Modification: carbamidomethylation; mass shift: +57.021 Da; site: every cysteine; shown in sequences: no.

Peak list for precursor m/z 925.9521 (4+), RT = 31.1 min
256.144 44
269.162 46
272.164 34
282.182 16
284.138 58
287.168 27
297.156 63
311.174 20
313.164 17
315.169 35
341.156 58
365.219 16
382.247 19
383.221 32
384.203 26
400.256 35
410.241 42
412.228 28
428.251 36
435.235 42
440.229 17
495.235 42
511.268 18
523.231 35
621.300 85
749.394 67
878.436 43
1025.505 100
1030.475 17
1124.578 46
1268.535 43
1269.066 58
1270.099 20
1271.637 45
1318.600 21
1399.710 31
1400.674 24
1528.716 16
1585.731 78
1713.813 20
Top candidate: AGSVLVQAGPWVGYEQANCKGEQFVFEKGEYPR, probable, 90%
Chemical formula: C167H246N44O50S | Calculated monoisotopic mass: 3699.7780 Da | Precursor error: +0.3 ppm | Bond coverage: 10 of 32 | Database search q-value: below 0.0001 | Protein: Beta-crystallin B2 (Crybb2, P62696) | Measured neutral mass: 3699.779 Da | Residues the ladder does not order: A1-V4, V6-E22, G29-E30, Y31-R33
What each peak is:
| m/z | ion |
|---|---|
| 1025.505 | y8 |
| 621.300 | y5 |
| 749.394 | y6 |
| 297.156 | b4-H2O |
| 284.138 | PW internal |
| 1124.578 | y9 |
| 1271.637 | y10 |
| 256.144 | PW-CO internal |
| 878.436 | y7 |
| 435.235 | y3 |
| 410.241 | b5-H2O |
| 428.251 | b5 |
| 400.256 | a5 |
| 315.169 | b4 |
| 1399.710 | y11 |
| 440.229 | GPWV internal |

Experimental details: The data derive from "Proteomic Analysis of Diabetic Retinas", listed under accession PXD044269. The biological source of the sample is Mus musculus. The sample: strain: C57BL/6J; material: retina; extract: global proteome (no glycan enrichment). Protein digestion was performed with trypsin. Data acquired on LTQ Orbitrap Velos.